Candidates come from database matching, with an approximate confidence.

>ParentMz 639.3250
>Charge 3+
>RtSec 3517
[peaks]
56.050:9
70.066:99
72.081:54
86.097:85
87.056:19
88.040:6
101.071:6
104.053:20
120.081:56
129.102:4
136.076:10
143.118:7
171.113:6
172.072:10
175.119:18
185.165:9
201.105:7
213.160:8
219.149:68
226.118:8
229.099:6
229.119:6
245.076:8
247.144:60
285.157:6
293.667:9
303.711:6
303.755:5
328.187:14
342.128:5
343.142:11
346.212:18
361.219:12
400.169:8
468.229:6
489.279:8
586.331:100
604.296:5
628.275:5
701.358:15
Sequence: FVVLDEPMNGLDPQSVR
Reliability: 0.90
Formula: C84H134N22O27S
Monoisotopic mass: 1914.9509 Da
Mass error: +1.2 ppm
Cleavages seen: 7 of 16
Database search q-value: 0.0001
Source protein: ABC transporter ATP-binding protein (FTRO_0070210, A0A3F3HC81)
Protein's organism: Fructobacillus tropaeoli
Fragment ions:
175.119  y1
361.219  y3
489.279  y4
586.331  y5
293.667  y5^2
701.358  y6
247.144  b2
346.212  b3
285.157  y5-17^2
219.149  a2
143.118  internal GL-28
171.113  internal GL
172.072  internal NG
185.165  internal VL-28
201.105  internal PM-28
213.160  internal VL
226.118  internal PQ
229.099  internal PM
229.119  internal LD
245.076  internal DE
328.187  internal VLD
342.128  internal DEP
343.142  internal PMN
628.275  internal PMNGLD
70.066  imm. P
72.081  imm. V
86.097  imm. L/I
87.056  imm. N
88.040  imm. D
101.071  imm. Q
104.053  imm. M
120.081  imm. F

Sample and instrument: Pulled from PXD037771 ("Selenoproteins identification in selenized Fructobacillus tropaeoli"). Material from Fructobacillus tropaeoli was analysed. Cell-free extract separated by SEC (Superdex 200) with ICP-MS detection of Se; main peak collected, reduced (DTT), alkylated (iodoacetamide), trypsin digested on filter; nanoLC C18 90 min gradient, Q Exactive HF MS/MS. The sample: strain: CRL 2034; material: cell-free extract; medium: MRSf; time: 24 h growth; extract: size-exclusion chromatography selenium peak fraction, trypsin digest. Proteolytic enzyme: trypsin. Fragment spectra were generated by HCD and measured on Q Exactive HF.